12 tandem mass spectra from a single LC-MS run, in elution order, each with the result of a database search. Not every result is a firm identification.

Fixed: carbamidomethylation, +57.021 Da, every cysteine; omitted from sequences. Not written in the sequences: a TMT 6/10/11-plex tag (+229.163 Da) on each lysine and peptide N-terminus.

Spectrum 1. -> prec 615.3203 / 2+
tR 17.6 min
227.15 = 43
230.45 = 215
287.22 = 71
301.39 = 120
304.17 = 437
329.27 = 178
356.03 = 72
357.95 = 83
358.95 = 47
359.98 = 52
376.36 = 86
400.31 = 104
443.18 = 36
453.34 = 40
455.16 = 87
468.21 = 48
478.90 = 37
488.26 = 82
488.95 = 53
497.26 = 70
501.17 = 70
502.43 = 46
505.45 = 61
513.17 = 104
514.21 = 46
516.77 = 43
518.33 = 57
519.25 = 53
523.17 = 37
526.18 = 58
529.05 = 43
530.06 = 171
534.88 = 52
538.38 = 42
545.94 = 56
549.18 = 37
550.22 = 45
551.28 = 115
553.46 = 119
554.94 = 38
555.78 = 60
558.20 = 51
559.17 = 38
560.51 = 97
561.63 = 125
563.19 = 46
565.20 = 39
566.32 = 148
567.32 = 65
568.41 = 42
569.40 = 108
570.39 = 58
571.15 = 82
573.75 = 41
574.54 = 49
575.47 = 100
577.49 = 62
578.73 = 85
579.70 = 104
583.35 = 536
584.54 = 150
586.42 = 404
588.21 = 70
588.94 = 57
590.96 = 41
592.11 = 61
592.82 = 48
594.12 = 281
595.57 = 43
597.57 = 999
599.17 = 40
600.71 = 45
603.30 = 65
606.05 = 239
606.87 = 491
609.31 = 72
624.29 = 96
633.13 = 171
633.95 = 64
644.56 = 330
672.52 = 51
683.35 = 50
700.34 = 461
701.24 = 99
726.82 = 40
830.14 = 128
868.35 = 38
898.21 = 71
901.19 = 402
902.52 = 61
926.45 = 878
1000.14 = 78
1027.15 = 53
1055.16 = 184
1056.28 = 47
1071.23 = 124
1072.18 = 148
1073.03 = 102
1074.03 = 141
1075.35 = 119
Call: VAGENPEER [very high]
Intensity explained: 32% | Species: Homo sapiens
Peak annotations: 304.17 (y2) | 530.06 (y4) | 644.56 (y5) | 830.14 (y7) | 901.19 (y8) | 329.27 (b1) | 400.31 (b2) | 586.42 (b4) | 700.34 (b5) | 926.45 (b7) | 513.17 (y4-NH3) | 683.35 (b5-NH3) | 301.39 (a1) | 514.21 (y4-NH3 isotope) | 701.24 (b5 isotope)

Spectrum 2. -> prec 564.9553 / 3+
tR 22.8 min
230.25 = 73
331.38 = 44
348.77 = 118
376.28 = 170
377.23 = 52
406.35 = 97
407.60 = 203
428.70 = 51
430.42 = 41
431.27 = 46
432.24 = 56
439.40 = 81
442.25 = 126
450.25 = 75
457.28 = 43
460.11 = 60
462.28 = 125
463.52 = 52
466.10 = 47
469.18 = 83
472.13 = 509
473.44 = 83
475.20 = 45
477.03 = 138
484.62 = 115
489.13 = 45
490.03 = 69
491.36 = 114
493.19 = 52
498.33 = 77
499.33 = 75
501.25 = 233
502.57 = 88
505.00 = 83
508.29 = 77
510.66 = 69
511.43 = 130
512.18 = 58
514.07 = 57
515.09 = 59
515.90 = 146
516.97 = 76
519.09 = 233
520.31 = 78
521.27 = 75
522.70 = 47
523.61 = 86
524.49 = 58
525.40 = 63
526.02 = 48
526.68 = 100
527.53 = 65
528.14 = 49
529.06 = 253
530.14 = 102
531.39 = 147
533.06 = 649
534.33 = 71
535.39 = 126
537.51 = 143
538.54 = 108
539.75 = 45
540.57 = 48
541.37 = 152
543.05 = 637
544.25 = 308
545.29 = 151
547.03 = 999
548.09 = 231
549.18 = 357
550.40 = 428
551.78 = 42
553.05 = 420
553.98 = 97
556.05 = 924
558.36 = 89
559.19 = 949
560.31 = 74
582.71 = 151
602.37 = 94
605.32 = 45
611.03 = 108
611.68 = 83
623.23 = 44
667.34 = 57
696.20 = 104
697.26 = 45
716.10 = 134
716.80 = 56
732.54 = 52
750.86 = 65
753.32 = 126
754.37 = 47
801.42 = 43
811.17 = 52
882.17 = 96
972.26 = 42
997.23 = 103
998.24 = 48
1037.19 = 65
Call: NSQPPEDHSPISR [very high]
Intensity explained: 19% | Species: Homo sapiens
Peak annotations: 472.13 (y4) | 696.20 (y6) | 348.77 (y6++) | 811.17 (y7) | 406.35 (y7++) | 519.09 (y9++) | 431.27 (b2) | 753.32 (b5) | 882.17 (b6) | 997.23 (b7) | 611.68 (b9++) | 602.37 (b9-H2O++) | 559.19 (y5 or b3) | 697.26 (y6 isotope) | 754.37 (b5 isotope) | 998.24 (b7 isotope)

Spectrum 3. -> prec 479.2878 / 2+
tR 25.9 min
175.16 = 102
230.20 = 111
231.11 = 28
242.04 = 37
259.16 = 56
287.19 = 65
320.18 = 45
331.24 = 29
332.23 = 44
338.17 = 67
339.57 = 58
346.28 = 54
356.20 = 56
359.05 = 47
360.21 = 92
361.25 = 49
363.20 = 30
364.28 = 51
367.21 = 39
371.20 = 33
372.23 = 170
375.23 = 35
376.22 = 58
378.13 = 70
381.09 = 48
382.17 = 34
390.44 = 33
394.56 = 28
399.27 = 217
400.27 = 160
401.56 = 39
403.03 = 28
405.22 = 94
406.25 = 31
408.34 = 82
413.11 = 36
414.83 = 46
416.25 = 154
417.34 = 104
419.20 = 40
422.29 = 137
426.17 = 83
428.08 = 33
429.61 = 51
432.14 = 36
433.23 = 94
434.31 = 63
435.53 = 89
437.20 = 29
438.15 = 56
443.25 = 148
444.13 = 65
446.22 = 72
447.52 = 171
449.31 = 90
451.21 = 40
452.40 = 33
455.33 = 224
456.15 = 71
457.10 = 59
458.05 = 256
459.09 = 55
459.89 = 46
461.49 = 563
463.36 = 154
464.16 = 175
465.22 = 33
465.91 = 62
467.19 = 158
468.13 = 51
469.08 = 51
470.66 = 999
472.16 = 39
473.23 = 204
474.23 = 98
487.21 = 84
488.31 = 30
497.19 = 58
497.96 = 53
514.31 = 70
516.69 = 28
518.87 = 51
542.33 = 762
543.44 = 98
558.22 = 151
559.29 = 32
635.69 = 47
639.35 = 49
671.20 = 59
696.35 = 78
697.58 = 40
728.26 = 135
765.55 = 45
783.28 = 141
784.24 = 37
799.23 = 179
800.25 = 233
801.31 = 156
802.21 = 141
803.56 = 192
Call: GLAAPGSR [very high]
Intensity explained: 31% | Species: Homo sapiens
Peak annotations: 175.16 (y1) | 416.25 (y4) | 487.21 (y5) | 558.22 (y6) | 287.19 (b1) | 400.27 (b2) | 542.33 (b4) | 639.35 (b5) | 696.35 (b6) | 259.16 (a1) | 372.23 (a2) | 443.25 (a3) | 470.66 (p-H2O++) | 488.31 (y5 isotope) | 543.44 (b4 isotope) | 559.29 (y6 isotope)

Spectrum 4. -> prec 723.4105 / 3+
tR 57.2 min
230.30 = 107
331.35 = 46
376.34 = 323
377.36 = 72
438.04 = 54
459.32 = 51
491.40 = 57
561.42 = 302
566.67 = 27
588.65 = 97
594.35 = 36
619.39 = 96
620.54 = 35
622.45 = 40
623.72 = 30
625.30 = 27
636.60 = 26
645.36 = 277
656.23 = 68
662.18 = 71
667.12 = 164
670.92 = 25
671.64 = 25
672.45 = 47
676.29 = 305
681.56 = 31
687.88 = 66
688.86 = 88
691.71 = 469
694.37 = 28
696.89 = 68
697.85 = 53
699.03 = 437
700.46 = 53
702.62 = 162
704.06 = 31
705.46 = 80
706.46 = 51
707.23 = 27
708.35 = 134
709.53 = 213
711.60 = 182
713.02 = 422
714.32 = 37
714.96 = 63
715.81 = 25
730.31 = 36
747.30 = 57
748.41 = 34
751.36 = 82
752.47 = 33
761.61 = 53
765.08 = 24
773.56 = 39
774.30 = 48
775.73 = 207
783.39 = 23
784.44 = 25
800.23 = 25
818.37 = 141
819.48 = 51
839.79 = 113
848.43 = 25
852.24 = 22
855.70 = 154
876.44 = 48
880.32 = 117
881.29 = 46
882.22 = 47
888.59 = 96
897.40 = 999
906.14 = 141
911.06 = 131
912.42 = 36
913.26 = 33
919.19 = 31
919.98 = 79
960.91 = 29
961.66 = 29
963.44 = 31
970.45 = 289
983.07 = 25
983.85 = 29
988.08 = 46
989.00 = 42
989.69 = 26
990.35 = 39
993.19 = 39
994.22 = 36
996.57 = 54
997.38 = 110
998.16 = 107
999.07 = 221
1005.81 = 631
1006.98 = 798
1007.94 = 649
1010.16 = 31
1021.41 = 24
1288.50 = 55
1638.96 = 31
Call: TQYEELKAQQDK [very high]
Intensity explained: 36% | Species: Homo sapiens
Peak annotations: 376.34 (y1) | 491.40 (y2) | 619.39 (y3) | 747.30 (y4) | 818.37 (y5) | 588.65 (y6++) | 645.36 (y7++) | 709.53 (y8++) | 855.70 (y10++) | 331.35 (b1) | 459.32 (b2) | 230.30 (b2++) | 622.45 (b3) | 751.36 (b4) | 880.32 (b5) | 676.29 (b7++) | 711.60 (b8++) | 775.73 (b9++) | 839.79 (b10++) | 897.40 (b11++) | 730.31 (y4-NH3) | 702.62 (b8-H2O++) | 594.35 (a3) | 377.36 (y1 isotope) | 620.54 (y3 isotope) | 748.41 (y4 isotope) | 752.47 (b4 isotope) | 819.48 (y5 isotope) | 881.29 (b5 isotope)

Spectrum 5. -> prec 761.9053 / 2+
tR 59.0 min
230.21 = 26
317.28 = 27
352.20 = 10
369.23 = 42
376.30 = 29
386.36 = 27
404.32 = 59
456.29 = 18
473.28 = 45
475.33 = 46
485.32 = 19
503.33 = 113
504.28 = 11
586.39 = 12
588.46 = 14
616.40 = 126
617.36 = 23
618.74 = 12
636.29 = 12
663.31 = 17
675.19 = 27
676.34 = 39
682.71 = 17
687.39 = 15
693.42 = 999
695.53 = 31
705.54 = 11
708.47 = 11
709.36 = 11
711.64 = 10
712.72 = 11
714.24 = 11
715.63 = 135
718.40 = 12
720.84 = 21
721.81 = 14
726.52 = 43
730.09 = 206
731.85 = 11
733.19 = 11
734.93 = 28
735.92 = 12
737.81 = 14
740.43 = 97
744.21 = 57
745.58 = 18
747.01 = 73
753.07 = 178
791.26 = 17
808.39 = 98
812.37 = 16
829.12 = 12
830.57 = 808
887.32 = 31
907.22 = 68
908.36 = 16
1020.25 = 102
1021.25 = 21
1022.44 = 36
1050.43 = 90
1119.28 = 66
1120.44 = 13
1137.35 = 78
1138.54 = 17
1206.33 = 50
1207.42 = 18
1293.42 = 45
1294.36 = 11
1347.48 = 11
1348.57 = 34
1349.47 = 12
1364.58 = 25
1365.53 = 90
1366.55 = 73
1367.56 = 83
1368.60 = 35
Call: SSVLVDGYSPNR [very high]
Intensity explained: 64% | Species: Homo sapiens
Peak annotations: 473.28 (y4) | 693.42 (y6) | 808.39 (y7) | 1020.25 (y9) | 317.28 (b1) | 404.32 (b2) | 503.33 (b3) | 616.40 (b4) | 715.63 (b5) | 830.57 (b6) | 887.32 (b7) | 1050.43 (b8) | 1348.57 (b11) | 369.23 (y3-NH3) | 676.34 (y6-NH3) | 376.30 (a2) | 475.33 (a3) | 753.07 (p-H2O++) | 504.28 (b3 isotope) | 617.36 (b4 isotope) | 1021.25 (y9 isotope) | 1349.47 (b11 isotope)

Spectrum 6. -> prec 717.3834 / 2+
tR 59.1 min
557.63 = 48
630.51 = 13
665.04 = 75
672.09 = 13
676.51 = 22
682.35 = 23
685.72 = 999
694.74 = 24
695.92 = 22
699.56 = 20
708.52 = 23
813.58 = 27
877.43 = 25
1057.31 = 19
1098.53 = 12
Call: M[Oxidation]GGGSIEVSVPR [low]
Peak annotations: 877.43 (b7) | 708.52 (p-H2O++)

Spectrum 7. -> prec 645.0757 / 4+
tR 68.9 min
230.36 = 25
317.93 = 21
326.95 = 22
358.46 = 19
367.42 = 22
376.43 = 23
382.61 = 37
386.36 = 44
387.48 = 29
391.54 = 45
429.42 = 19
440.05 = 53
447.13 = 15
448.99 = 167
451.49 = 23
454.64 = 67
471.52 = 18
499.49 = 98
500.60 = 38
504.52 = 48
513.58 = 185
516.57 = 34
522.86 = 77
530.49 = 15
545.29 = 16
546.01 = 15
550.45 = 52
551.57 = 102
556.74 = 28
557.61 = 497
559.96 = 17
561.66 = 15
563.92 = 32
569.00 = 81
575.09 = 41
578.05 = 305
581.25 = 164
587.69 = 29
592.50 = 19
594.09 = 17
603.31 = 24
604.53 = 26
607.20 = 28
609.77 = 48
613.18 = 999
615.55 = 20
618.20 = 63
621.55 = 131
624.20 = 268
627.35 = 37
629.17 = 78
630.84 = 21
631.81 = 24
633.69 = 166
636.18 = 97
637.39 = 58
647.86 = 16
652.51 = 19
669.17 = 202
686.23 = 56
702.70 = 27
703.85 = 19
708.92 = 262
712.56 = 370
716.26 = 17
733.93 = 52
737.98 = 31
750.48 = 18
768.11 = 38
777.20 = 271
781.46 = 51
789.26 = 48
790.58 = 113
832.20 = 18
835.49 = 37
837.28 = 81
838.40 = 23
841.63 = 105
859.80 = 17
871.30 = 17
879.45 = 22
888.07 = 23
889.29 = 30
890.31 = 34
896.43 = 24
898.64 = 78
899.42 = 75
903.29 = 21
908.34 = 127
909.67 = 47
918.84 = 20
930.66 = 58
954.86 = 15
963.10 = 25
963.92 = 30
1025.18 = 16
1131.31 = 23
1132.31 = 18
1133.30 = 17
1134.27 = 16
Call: HSPTEDEESAKAEADAYIR [very high]
Intensity explained: 43% | Species: Homo sapiens
Peak annotations: 837.28 (y7) | 908.34 (y8) | 633.69 (y9++) | 669.17 (y10++) | 712.56 (y11++) | 777.20 (y12++) | 841.63 (y13++) | 708.92 (y17+++) | 781.46 (b5) | 896.43 (b6) | 448.99 (b6++) | 513.58 (b7++) | 578.05 (b8++) | 621.55 (b9++) | 835.49 (b11++) | 557.61 (b11+++) | 581.25 (b12+++) | 838.40 (y7 isotope)

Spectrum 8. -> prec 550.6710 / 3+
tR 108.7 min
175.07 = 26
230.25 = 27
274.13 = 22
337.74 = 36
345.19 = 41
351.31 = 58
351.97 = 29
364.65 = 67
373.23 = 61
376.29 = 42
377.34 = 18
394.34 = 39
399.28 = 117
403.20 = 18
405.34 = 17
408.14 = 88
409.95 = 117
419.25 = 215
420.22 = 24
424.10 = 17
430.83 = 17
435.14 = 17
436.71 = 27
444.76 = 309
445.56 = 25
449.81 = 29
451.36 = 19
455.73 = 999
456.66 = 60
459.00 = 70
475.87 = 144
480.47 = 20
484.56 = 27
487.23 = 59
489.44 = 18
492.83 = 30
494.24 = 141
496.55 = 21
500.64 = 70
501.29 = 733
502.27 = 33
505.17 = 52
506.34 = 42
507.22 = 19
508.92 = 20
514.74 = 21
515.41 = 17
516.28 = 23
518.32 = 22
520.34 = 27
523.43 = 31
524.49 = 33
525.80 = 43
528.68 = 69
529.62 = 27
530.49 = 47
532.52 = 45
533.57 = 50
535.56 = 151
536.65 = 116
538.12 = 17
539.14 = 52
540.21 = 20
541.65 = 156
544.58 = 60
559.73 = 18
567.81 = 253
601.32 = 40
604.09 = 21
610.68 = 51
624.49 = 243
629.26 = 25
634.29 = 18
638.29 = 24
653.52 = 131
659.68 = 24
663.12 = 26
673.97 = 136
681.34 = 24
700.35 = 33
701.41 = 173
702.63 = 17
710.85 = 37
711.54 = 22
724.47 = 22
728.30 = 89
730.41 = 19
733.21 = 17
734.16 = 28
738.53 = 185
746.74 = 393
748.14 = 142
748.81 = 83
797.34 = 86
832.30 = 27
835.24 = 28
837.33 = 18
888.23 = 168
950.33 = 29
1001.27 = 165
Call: DKITAFIVER [very high]
Intensity explained: 16% | Species: Homo sapiens
Peak annotations: 175.07 (y1) | 516.28 (y4) | 653.52 (y9++) | 345.19 (b1) | 408.14 (b3++) | 494.24 (b5++) | 567.81 (b6++) | 624.49 (b7++) | 673.97 (b8++) | 738.53 (b9++)

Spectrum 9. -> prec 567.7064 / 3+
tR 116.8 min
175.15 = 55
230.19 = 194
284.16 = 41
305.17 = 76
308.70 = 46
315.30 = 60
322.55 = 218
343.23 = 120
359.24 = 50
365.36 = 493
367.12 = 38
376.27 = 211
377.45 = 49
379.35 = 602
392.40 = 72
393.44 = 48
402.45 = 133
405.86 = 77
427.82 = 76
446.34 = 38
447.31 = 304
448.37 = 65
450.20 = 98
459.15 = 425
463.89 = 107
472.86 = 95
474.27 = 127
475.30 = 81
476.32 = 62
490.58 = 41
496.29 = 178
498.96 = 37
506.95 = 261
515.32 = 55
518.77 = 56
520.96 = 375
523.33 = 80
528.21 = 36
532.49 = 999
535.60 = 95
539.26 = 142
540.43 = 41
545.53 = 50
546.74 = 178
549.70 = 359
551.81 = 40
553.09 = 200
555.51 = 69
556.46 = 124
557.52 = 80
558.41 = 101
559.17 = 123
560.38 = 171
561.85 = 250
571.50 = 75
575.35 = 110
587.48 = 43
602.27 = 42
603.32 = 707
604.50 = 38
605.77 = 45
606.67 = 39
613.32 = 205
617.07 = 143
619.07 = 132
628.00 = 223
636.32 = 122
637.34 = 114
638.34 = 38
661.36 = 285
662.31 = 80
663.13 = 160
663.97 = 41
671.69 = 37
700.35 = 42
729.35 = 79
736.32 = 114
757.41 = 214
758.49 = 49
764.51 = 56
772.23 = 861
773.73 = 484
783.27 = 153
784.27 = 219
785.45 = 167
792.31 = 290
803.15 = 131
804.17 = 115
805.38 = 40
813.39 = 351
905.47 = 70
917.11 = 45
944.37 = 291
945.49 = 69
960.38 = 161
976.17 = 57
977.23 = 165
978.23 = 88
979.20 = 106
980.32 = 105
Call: KGLPWTLAK [very high]
Intensity explained: 23% | Species: Homo sapiens
Peak annotations: 376.27 (y1) | 447.31 (y2) | 560.38 (y3) | 661.36 (y4) | 944.37 (y6) | 472.86 (y6++) | 587.48 (b1) | 757.41 (b3) | 379.35 (b3++) | 427.82 (b4++) | 520.96 (b5++) | 571.50 (b6++) | 628.00 (b7++) | 561.85 (p-H2O+++) | 377.45 (y1 isotope) | 448.37 (y2 isotope) | 662.31 (y4 isotope) | 758.49 (b3 isotope) | 945.49 (y6 isotope)

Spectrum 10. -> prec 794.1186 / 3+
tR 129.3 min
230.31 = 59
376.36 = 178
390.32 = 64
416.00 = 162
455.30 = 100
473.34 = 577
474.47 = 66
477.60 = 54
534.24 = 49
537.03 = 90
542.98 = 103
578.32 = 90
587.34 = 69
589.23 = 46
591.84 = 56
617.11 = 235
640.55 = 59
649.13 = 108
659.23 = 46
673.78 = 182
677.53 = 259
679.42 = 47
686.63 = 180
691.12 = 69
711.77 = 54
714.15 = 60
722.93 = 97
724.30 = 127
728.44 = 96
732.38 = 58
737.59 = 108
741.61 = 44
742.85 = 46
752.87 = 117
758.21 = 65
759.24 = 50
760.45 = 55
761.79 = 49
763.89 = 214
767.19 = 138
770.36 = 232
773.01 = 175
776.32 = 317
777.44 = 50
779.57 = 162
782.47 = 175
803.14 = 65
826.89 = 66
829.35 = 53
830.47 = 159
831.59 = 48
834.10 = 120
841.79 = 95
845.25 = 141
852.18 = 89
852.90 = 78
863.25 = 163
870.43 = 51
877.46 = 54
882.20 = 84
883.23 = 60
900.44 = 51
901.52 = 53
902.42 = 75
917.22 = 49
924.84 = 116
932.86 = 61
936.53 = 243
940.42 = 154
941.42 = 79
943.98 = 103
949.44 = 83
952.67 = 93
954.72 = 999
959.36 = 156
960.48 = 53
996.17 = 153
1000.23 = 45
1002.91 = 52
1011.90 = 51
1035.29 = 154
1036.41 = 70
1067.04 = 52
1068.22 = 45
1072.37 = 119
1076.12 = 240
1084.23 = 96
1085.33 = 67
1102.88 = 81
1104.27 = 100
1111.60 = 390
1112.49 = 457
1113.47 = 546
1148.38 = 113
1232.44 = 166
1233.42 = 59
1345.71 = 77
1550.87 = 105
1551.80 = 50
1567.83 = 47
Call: CSTVVCVICLEKPK [very high]
Intensity explained: 39% | Species: Homo sapiens
Peak annotations: 376.36 (y1) | 473.34 (y2) | 830.47 (y3) | 416.00 (y3++) | 959.36 (y4) | 537.03 (y5++) | 1232.44 (y6) | 617.11 (y6++) | 1345.71 (y7) | 673.78 (y7++) | 722.93 (y8++) | 803.14 (y9++) | 952.67 (y12++) | 996.17 (y13++) | 578.32 (b3) | 776.32 (b5) | 936.53 (b6) | 1035.29 (b7) | 1148.38 (b8) | 954.72 (b12++) | 1002.91 (b13++) | 455.30 (y2-H2O) | 659.23 (b4-H2O) | 474.47 (y2 isotope) | 777.44 (b5 isotope) | 831.59 (y3 isotope) | 960.48 (y4 isotope) | 1036.41 (b7 isotope) | 1233.42 (y6 isotope)

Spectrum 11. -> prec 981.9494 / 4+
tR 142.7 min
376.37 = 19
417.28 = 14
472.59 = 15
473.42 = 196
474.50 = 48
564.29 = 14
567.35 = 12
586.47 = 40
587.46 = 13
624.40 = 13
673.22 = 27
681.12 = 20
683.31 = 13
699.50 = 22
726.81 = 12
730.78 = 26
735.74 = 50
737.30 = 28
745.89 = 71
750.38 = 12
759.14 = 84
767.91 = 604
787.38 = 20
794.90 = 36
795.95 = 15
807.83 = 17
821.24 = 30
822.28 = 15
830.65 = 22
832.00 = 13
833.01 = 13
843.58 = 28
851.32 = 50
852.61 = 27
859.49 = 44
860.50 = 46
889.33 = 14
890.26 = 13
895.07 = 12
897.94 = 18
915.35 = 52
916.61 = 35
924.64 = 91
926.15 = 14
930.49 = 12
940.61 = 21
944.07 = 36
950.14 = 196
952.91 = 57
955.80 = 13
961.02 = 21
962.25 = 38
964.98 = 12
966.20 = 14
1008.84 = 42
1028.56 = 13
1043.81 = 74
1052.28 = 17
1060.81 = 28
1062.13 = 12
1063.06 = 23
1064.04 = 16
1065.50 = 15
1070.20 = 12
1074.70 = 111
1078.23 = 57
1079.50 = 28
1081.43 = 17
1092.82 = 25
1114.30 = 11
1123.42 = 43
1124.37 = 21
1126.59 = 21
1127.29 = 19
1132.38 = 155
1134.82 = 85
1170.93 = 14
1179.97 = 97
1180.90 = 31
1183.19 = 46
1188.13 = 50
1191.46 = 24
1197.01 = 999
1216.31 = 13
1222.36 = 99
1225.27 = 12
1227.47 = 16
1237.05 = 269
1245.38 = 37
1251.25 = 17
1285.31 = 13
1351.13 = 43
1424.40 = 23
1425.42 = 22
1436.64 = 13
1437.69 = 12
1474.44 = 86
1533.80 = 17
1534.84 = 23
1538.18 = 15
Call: GGYYYYHNLETQEGGWDEPPNFVQNSM[Oxidation]QLSR [very high]
Intensity explained: 29% | Species: Homo sapiens
Peak annotations: 737.30 (y6) | 851.32 (y7) | 924.64 (b13++) | 952.91 (b14++) | 1074.70 (b16++) | 1132.38 (b17++) | 1197.01 (b18++) | 1424.40 (b22++)

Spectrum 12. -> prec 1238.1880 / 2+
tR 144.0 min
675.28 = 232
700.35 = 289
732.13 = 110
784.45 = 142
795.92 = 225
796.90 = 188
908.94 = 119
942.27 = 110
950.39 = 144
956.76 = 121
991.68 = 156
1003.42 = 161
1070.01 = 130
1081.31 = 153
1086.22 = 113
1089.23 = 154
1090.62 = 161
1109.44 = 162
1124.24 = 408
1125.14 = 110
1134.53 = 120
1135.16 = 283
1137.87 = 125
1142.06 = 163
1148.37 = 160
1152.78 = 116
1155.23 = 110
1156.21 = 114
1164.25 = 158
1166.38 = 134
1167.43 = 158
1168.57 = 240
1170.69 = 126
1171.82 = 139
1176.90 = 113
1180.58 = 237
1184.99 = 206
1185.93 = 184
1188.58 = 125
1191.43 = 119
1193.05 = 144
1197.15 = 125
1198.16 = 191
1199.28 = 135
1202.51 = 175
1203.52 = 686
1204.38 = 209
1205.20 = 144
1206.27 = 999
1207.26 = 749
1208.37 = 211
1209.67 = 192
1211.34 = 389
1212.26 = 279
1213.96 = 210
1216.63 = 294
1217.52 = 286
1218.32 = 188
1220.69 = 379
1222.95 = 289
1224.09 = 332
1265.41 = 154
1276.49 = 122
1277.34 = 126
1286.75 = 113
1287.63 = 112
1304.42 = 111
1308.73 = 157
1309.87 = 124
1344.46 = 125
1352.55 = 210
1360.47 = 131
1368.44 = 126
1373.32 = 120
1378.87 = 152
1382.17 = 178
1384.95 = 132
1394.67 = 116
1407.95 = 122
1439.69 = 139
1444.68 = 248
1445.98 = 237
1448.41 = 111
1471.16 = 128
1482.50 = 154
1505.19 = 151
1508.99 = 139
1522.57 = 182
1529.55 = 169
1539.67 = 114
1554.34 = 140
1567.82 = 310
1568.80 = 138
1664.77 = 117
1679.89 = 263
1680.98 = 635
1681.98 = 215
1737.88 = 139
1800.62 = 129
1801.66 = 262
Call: AQIAGYLYGVSPPDNPQVK [high]
Intensity explained: 2% | Species: Homo sapiens
Peak annotations: 700.35 (y4) | 1109.44 (b8)

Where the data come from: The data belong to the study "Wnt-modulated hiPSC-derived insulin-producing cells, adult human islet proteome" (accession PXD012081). Origin (species): Homo sapiens. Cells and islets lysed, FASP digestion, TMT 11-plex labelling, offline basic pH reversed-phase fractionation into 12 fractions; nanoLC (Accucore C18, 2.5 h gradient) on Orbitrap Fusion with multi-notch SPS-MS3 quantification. Recorded for this sample: run type: fraction series; material: hiPSC-derived pancreatic endocrine cells and adult pancreatic islets (mixed in TMT pool); extract: basic pH reversed-phase peptide fraction. Peptides were generated by digestion with trypsin. How were the spectra acquired? On Orbitrap Fusion, using CID. Fragment m/z values are accurate only to about 0.5.